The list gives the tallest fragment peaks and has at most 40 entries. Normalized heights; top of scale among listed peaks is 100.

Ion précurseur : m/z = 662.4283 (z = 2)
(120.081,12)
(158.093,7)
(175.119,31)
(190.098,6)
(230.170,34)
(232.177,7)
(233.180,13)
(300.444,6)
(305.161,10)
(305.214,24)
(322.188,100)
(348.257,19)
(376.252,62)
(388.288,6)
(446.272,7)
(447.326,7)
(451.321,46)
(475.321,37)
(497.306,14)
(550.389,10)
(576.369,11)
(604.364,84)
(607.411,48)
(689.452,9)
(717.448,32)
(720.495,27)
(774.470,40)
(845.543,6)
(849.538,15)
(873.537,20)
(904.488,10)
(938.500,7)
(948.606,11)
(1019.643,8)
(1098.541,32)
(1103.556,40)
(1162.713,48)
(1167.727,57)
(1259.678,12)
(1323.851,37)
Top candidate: [TMTpro]-AVELGVK[TMTpro] (low, 50%) / [TMTpro]-AVEIGVK[TMTpro] (low, 50%)
These differ only by I and L, which have the same mass.
Fragment ions, assuming the first:
mz,ion
305.214,cleaved tag
348.257,a1
376.252,b1
447.326,a2
451.321,y1
475.321,b2
550.389,y2
576.369,a3
604.364,b3
607.411,y3
689.452,a4
717.448,b4
720.495,y4
774.470,b5
845.543,a6
849.538,y5
873.537,b6
948.606,y6
1323.851,parent

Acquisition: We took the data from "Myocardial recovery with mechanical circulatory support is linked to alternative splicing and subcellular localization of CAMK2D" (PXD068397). The sample was obtained from Homo sapiens. The sample was digested using trypsin. The instrument in this experiment was Q Exactive HF-X. These are deconvoluted peaks, so an ion of higher charge, the precursor included, can appear at its 1+ m/z.